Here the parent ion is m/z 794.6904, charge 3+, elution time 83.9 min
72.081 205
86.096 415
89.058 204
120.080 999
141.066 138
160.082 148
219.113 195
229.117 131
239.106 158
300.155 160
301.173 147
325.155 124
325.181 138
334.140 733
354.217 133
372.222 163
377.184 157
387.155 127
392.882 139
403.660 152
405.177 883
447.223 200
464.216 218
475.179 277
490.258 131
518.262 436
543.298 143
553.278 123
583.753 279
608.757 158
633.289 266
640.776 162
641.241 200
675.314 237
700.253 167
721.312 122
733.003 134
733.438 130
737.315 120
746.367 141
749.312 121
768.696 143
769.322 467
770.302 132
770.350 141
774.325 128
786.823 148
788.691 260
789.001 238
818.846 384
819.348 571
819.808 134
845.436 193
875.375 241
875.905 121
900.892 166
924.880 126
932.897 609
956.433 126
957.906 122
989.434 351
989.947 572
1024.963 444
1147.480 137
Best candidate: ADFALDLVEEGGEHEM[Oxidation]SDVFR (fairly high)
Modifications: oxidation on M16
Mass error: +0.5 ppm
Explained intensity: 59%
Protein: Large ribosomal subunit protein uL3 (rplC, I3R7Q9)
Protein positions: 176-196
Order taken from the database: A1-F3, E9-E15, M16-R21
Peak annotations:
m/z 72.081: Imm-V
m/z 86.096: Imm-L/I
m/z 120.080: Imm-F
m/z 219.113: internal FA
m/z 229.117: internal LD
m/z 300.155: internal ALD
m/z 334.140: b_3
m/z 377.184: a_4
m/z 405.177: b_4
m/z 447.223: internal DFAL
m/z 518.262: b_5
m/z 633.289: b_6
m/z 737.315: y_13-CH4SO²⁺
m/z 746.367: b_7
m/z 769.322: y_13²⁺
m/z 770.350: y_6
m/z 788.691: precursor-H2O³⁺
m/z 789.001: precursor-NH3³⁺
m/z 818.846: y_14²⁺
m/z 819.348: y_14²⁺ 13C
m/z 845.436: b_8
m/z 875.375: y_15²⁺
m/z 932.897: y_16²⁺
m/z 989.434: y_17²⁺
m/z 1024.963: y_18²⁺
m/z 1147.480: y_9-H2O

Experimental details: The biological material was derived from Haloferax mediterranei ATCC 33500. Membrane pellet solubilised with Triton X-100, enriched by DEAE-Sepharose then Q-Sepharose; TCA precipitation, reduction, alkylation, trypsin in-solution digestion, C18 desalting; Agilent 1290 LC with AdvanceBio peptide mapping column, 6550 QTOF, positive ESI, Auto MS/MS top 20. Proteolysis was carried out with trypsin. Peptides were fragmented with CID.